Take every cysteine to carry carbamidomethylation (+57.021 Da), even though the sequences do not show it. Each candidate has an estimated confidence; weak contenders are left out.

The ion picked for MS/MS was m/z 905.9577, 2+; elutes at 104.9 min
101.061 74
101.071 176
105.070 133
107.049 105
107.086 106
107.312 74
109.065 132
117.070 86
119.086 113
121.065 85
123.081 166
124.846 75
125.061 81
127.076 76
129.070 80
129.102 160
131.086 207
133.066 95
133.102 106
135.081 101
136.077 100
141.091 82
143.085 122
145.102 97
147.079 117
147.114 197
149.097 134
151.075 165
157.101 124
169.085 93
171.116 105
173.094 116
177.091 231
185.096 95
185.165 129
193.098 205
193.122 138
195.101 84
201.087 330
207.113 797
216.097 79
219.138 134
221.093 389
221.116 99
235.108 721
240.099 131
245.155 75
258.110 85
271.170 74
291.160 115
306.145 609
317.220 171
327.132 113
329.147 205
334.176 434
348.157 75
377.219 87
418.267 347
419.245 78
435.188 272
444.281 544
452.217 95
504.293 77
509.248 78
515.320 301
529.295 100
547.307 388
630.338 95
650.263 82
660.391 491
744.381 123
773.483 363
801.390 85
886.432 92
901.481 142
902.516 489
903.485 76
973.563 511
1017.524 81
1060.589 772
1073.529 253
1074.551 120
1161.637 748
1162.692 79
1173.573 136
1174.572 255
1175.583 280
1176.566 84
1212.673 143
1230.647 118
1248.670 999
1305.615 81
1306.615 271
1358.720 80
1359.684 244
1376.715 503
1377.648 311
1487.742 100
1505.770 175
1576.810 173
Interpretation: SFAEQSTSAEILETGIK
How sure: confident
Modifications: none
Theoretical neutral mass: 1809.8996 Da
Error: +0.7 ppm
Bonds covered: 14 of 16
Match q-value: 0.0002
Taxon: Saccharomyces cerevisiae
Precursor neutral mass: 1809.901 Da
Termini: one end was not made by the enzyme
Fragment annotation:
101.07	imm Q
129.10	y1-H2O
147.11	y1
173.09	int. AE-CO
201.09	int. AE
207.11	a2
216.10	int. QS
235.11	b2
240.10	int. EQ-H2O
258.11	int. EQ
306.15	b3
317.22	y3
329.15	int. AEQ
348.16	int. FAE
418.27	y4
435.19	b4
529.30	y5-H2O
547.31	y5
660.39	y6
744.38	y14-H2O^2+
773.48	y7
902.52	y8
973.56	y9
1060.59	y10
1161.64	y11
1248.67	y12
1358.72	y13-H2O
1505.77	y14
1576.81	y15

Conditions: Species of origin: Saccharomyces cerevisiae. Sample details: material: mitochondria. The sample was digested using trypsin. Acquisition was done on Orbitrap Exploris 480.